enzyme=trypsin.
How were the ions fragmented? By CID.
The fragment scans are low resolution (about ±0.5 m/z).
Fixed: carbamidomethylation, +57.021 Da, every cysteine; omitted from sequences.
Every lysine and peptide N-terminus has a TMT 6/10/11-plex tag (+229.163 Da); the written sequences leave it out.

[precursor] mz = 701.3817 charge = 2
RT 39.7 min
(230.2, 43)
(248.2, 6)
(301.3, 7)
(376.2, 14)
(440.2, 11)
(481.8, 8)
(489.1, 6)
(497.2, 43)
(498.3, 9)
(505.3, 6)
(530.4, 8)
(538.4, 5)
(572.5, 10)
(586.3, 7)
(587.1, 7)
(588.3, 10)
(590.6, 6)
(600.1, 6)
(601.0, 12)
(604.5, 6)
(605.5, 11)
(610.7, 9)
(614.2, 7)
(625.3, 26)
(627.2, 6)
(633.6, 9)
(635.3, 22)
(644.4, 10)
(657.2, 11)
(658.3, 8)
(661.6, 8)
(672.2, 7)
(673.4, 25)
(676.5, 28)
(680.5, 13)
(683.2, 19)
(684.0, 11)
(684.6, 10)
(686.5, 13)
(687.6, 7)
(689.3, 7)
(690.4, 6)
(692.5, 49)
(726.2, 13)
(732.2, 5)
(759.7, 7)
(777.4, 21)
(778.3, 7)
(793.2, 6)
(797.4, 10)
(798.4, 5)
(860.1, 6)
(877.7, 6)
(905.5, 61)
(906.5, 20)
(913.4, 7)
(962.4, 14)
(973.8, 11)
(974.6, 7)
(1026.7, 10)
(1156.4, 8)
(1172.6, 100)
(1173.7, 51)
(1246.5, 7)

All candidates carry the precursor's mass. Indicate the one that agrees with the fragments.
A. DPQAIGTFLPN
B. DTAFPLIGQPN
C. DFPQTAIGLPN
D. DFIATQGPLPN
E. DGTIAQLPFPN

Choice D, DFIATQGPLPN. Matched b and y ions by option: 2 for A, 2 for B, 2 for C, 12 for D and 4 for E.

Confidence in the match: secure, 99%
Marked peaks:
b(9)	1172.6
b(6)	905.5
b(9) iso1	1173.7
precursor-H2O++	692.5
y(5)	497.2
y(2)	230.2
b(4)	676.5
y(6)	625.3
b(5)	777.4
b(6) iso1	906.5
b(7)	962.4
y(7)	726.2
y(4)	440.2
b(3)	605.5
b(3)-NH3	588.3
y(8)	797.4
y(5) iso1	498.3
b(5) iso1	778.3
y(8) iso1	798.4